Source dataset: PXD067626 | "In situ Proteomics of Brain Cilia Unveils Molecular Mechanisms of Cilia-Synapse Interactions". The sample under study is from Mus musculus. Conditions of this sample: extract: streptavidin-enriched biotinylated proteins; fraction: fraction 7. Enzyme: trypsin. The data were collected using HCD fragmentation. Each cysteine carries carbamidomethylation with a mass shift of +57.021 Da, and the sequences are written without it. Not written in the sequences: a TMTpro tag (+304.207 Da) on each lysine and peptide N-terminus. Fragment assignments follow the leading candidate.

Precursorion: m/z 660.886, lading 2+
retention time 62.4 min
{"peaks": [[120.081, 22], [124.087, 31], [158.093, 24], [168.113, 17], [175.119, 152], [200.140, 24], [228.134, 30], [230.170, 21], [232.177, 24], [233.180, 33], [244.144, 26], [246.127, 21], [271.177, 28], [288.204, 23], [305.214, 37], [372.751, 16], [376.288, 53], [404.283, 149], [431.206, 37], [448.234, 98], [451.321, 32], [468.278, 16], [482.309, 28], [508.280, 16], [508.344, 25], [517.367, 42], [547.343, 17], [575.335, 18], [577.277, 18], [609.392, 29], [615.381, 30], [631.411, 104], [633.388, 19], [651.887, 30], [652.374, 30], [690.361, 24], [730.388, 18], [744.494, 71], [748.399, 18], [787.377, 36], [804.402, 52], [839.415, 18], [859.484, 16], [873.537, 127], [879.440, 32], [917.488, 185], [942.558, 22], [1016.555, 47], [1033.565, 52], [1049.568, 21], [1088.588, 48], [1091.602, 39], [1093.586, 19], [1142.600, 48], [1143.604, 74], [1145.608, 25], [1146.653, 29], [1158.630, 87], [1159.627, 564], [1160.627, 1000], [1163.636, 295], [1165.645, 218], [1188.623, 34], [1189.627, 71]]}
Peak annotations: y7 917.488 | y1 175.119 | b1 404.283 | b5 873.537 | b3 631.411 | y3 448.234 | b4 744.494 | a1 376.288 | b6 1033.565 | y6 804.402 | b2 517.367 | y3-NH3 431.206 | cleaved tag 305.214 | y6-NH3 787.377 | p-H2O++ 651.887 | p-NH3++ 652.374 | b7 1146.653 | y2-NH3 271.177 | y1-NH3 158.093 | y5 690.361 | y2 288.204 | y4 577.277
Potential peptides:
- VLNIECLR (0.99)
Mods: only the fixed ones
Bonds covered: 7 of 7
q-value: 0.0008
Taxon: Mus musculus
Peptide ends: one end was not made by the enzyme
Order taken from the database: none